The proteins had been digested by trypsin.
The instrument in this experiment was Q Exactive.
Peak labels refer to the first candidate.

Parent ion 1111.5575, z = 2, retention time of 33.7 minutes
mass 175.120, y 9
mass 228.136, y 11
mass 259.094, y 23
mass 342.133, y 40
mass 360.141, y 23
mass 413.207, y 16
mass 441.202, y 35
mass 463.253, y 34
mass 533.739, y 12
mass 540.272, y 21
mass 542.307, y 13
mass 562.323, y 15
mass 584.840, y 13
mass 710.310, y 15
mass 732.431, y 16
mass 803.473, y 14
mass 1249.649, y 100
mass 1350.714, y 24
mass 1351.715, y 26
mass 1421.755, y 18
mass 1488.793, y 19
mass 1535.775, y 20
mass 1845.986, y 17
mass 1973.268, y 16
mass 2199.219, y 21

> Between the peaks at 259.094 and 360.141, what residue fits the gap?
Gap 101.047: threonine (T), residue mass 101.048.

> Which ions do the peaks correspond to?
y4 463.253; y5 562.323; y7 732.431; y8 803.473; y12 1249.649; y13 1350.714; y15 1535.775; b2 259.094; b3 360.141; b3-H2O 342.133; b4-H2O 441.202; b5-H2O 540.272; y13 isotope 1351.715

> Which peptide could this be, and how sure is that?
{"EETVVENATPDYAAGLVSTQK": "confident"}

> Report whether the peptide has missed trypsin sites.
Missed sites: 0.

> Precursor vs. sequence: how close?
That is an error of +11.4 ppm, since the calculated m/z is 1111.5448.

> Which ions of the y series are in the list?
y4, y5, y7, y8, y12, y13 and y15.

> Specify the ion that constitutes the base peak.
Ion: y12. m/z: 1249.649. Corresponds to the last 12 residues (PDYAAGLVSTQK), charge 1+.